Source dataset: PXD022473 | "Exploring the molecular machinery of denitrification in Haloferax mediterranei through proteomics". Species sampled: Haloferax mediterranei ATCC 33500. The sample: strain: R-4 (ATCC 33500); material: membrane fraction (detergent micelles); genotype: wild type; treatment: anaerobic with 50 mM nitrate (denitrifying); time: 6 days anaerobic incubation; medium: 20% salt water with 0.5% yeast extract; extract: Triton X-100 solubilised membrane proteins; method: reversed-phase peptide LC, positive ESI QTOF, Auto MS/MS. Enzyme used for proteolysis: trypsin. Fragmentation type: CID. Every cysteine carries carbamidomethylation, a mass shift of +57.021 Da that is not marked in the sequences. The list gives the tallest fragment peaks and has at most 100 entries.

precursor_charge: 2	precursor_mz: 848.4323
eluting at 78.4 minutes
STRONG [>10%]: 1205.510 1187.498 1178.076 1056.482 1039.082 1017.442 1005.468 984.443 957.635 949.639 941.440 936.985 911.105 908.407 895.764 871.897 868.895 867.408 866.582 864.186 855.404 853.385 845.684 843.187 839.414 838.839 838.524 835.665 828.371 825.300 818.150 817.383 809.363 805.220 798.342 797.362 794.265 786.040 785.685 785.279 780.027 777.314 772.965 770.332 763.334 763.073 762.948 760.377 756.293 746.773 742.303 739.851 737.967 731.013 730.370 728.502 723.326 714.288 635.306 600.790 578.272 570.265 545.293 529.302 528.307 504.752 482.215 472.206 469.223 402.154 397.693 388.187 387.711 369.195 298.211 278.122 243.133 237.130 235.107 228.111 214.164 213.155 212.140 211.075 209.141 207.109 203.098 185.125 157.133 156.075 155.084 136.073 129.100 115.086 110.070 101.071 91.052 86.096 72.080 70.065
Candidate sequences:
#1 AILETLAEIEEDGHR (confidence 99%)
Error: +1.5 ppm
Matched intensity: 17%
Backbone bonds with an ion: 8 of 14
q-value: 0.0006
Precursor neutral mass: 1694.850 Da
Ions assigned: [(185.125, "b2"), (298.211, "b3"), (157.133, "a2"), (984.443, "y8"), (839.414, "p-H2O^2+"), (742.303, "y6"), (86.096, "Imm-L/I"), (369.195, "y3"), (528.307, "b5"), (855.404, "y7"), (110.070, "Imm-H"), (635.306, "y11^2+")]